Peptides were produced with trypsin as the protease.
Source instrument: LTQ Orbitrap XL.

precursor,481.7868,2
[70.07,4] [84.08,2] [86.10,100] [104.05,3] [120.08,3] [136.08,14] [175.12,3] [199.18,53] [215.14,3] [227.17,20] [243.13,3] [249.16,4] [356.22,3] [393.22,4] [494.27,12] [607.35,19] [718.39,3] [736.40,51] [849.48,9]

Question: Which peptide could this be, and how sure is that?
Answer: LLELTFAR
Reliability: almost certain

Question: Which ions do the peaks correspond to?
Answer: imm L/I at 86.10, a2 at 199.18, y6 at 736.40, b2 at 227.17, y5 at 607.35, y4 at 494.27, y7 at 849.48, y3 at 393.22, y1 at 175.12, imm F at 120.08, int(LE) at 243.13, y6-H2O at 718.39, b3 at 356.22, int(LT) at 215.14

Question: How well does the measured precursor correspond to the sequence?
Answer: The calculated m/z equals 481.7871; accordingly, the error equals -0.6 ppm.